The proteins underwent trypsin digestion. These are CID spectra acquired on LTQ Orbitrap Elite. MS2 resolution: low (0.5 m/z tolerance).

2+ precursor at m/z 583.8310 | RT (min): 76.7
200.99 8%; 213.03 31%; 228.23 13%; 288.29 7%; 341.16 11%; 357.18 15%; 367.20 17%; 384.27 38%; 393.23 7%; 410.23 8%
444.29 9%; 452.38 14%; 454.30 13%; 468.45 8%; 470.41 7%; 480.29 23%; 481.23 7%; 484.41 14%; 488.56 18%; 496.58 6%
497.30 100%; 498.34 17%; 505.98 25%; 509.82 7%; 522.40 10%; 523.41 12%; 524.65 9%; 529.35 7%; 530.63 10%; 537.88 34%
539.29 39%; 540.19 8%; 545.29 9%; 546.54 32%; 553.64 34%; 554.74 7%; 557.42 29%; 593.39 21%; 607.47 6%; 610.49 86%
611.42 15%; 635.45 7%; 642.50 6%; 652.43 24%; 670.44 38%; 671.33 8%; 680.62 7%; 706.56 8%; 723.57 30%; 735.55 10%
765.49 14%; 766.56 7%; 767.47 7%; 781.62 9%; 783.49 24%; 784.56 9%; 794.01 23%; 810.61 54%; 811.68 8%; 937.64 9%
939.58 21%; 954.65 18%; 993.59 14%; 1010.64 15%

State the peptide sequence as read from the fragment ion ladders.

The precursor at m/z 583.8310 with charge 2+ has a neutral mass of 1165.647 Da.

y series read C-terminus first; origin at water plus a proton (19.018):
y2 213.03: +194.01 = a gap consistent with G + H, or P + P
y(n) 384.27: +171.24 = a gap consistent with G + N
y(n) 497.30: +113.03 = L/I
y(n) 610.49: +113.19 = L/I
y(n) 723.57: +113.08 = L/I
y(n) 810.61: +87.04 = S
y(n) 939.58: +128.97 = E
y(n) 1010.64: +71.06 = A
The last y ion falls 156.01 short of MH+, which corresponds to a gap consistent with R, or G + V

b ions in order from the N-terminus, measured from a proton (1.007):
b(n) 228.23: +227.22 = a gap consistent with A + R, or K/Q + V, or L/I + N
b(n) 357.18: +128.95 = E
b(n) 444.29: +87.11 = S
b(n) 557.42: +113.13 = L/I
b(n) 670.44: +113.02 = L/I
b(n) 783.49: +113.05 = L/I
b(n) 954.65: +171.16 = a gap consistent with G + N
The last b ion falls 193.99 short of MH+ minus water, which corresponds to a gap consistent with G + H, or P + P

These steps get as far as [156.01]AESLLL[171.16][194.01], leaving the gaps open. Any L could be I.

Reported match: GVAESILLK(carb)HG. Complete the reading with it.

GV weighs 156.090, for the gap of 156.01.
K(carb) weighs 171.101, for the gap of 171.16.
HG weighs 194.080, for the gap of 194.01.
The peptide's calculated mass is 1165.646 Da.

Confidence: 90%
Identified fragments: y4 at 497.30 | y5 at 610.49 | y7 at 810.61 | b6-H2O at 539.29 | b7 at 670.44 | y3 at 384.27 | b10 2+ or y10-H2O 2+ at 546.54 | y2 at 213.03 | y6 at 723.57 | b6 at 557.42 | y9 2+ at 505.98 | b7-H2O at 652.43 | b8 at 783.49 | y4-NH3 at 480.29 | y5-NH3 at 593.39 | y8 at 939.58 | b9 at 954.65 | y4 M+1 at 498.34 | y3-NH3 at 367.20 | b4 at 357.18 | y5 M+1 at 611.42 | y9 at 1010.64 | b8-H2O at 765.49 | y9-NH3 at 993.59 | b3 at 228.23 | b9-NH3 at 937.64 | b8 M+1 at 784.56 | b5 at 444.29 | b7 M+1 at 671.33 | y7 M+1 at 811.68 | b6-H2O M+1 at 540.19 | y4-NH3 M+1 at 481.23 | b8-H2O M+1 at 766.56 | a6 at 529.35 | y8 2+ at 470.41 | a7 at 642.50